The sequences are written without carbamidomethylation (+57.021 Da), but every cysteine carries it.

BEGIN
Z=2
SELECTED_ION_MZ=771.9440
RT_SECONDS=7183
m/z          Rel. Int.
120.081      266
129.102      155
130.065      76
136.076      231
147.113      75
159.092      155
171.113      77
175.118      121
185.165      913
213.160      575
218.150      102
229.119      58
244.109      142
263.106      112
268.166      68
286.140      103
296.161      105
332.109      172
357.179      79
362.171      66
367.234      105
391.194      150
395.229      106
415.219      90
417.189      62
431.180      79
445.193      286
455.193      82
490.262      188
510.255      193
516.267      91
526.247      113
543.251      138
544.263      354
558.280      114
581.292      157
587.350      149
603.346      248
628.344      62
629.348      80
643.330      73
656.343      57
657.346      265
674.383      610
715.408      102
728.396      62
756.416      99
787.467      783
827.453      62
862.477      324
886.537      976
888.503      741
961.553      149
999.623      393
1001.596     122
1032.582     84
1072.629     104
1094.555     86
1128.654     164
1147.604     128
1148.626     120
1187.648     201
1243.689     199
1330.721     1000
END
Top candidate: LVSDEIVIAIVSER
Confidence in the match: firm, 99%
PTMs: none; Bonds covered: 11 of 13; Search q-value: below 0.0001; Neutral mass: 1541.873 Da; Residues the ladder does not order: L1-V2, S12-E13
Ion assignments:
y12 1330.721
y8 886.537
a2 185.165
y7 787.467
y6 674.383
b2 213.160
y9 999.623
b5 544.263
int(SDEI) 445.193
b6 657.346
y5 603.346
y11 1243.689
y4 490.262
int(SDE) 332.109
y10 1128.654
y3 391.194
y1 175.118
b5-H2O 526.247
b7 756.416
a5 516.267
b4 415.219
a6 629.348
int(VSDE) 431.180
Probably co-isolated: WGIDAIPSLITTEK (2+, m/z 772.42): y1 147.113, b2 244.109, b6 656.343, y8 888.503, y10 1072.629, y11 1187.648

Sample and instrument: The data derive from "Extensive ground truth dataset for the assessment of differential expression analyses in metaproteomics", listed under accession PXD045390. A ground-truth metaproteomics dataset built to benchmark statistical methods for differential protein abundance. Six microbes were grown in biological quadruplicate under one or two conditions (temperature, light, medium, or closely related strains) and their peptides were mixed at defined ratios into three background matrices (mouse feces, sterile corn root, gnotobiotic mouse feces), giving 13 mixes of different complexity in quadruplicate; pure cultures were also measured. Protein cleavage by trypsin. Acquisition: HCD on Orbitrap Exploris 480.